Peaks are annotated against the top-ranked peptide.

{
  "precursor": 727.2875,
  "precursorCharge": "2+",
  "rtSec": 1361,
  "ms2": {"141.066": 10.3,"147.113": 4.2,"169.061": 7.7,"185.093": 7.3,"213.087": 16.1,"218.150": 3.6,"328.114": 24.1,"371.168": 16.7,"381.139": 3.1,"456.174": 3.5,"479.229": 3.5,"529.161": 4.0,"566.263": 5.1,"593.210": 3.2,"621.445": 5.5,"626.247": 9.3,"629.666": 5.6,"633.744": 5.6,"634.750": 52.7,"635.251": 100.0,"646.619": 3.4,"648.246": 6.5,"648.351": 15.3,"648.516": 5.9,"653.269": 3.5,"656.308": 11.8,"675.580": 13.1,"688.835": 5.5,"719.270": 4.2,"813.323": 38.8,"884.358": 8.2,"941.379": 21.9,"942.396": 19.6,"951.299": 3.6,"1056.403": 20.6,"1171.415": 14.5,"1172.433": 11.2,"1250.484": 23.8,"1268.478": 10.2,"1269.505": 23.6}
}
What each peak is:
147.113	y1 +K
218.150	y2 +A
479.229	y4 +C(+57.02)T
566.263	y5 +S
813.323	y7 +SC(+57.02)
884.358	y8 +A
941.379	y9 +G
1056.403	y10 +D
1171.415	y11 +D
1268.478	y12 +P
634.750	y12++
1250.484	y12-H2O
169.061	b2-NH3
381.139	b4-NH3
328.114	internal PDD
456.174	internal PDDGA
Proposed peptide: ANPDDGASC(+57.02)SC(+57.02)TAK
How sure: 0.99
Mods: carbamidomethylation on C9 and carbamidomethylation on C11
Formula: C54H88N18O25S2
Calculated mass: 1452.5609 Da
Precursor error: -0.3 ppm
Backbone bonds with an ion: 10 of 13
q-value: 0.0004

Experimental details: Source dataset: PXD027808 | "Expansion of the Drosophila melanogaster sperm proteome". The biological material was derived from Drosophila melanogaster. Digestion enzyme: trypsin. Spectra from Q Exactive.